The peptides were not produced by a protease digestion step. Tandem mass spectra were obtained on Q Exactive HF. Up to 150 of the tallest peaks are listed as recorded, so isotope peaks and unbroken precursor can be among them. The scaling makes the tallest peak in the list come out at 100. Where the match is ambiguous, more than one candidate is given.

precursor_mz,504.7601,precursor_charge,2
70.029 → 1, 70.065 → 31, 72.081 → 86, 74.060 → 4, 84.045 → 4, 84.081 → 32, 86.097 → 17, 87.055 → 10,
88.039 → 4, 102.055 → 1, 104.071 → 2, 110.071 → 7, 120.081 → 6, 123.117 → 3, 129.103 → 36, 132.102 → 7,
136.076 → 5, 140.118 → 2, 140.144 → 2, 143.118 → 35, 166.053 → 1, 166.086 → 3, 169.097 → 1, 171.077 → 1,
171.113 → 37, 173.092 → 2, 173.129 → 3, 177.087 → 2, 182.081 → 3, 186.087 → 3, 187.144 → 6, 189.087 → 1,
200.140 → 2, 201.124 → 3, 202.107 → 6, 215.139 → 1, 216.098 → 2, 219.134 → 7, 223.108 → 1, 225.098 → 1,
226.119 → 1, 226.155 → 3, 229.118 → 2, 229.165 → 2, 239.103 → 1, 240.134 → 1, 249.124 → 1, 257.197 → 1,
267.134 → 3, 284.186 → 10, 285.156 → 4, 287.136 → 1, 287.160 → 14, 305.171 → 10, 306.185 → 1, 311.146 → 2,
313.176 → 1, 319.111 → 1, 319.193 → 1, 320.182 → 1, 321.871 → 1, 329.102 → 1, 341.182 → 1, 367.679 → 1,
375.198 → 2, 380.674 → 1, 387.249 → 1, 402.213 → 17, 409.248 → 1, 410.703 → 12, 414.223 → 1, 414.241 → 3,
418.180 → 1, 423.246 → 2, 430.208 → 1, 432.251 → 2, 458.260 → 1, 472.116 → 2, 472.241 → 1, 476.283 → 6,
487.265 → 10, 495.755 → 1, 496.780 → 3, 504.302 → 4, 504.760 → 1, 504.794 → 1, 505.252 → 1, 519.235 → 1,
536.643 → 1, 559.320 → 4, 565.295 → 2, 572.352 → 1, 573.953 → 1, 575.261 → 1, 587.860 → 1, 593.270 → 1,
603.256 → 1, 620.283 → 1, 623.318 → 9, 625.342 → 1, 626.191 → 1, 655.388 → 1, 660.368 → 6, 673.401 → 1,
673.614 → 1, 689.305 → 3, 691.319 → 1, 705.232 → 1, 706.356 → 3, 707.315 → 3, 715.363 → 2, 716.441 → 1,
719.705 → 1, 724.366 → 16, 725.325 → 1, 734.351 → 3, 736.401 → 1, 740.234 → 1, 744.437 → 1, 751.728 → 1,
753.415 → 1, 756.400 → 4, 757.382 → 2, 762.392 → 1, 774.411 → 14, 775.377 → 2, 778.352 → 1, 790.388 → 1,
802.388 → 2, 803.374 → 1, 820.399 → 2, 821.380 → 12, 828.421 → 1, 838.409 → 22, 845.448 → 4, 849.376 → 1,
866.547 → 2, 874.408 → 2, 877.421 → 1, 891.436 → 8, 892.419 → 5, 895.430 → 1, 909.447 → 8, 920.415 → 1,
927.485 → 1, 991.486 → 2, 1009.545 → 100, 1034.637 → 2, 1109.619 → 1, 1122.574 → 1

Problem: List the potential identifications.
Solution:
* VANTM[+15.9949]RTSL | confident, 99%

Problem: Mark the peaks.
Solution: 72.081 immonium V, 74.060 immonium T, 86.097 immonium L/I, 87.055 immonium N, 132.102 y1, 143.118 a2, 171.113 b2, 201.124 y2-H2O, 219.134 y2, 285.156 b3, 287.136 int ANT, 320.182 y3, 410.703 y7-H2O++, 430.208 b8-H2O++, 476.283 y4, 495.755 parent-H2O++, 504.760 parent++, 519.235 int NTM[+15.9949]R, 559.320 y5-CH4SO, 623.318 y5, 625.342 b6-CH4SO, 660.368 y6-CH4SO, 706.356 y6-H2O, 724.366 y6, 762.392 a7, 774.411 y7-CH4SO, 790.388 b7, 820.399 y7-H2O, 821.380 y7-NH3, 838.409 y7, 845.448 y8-CH4SO, 877.421 b8, 891.436 y8-H2O, 892.419 y8-NH3, 909.447 y8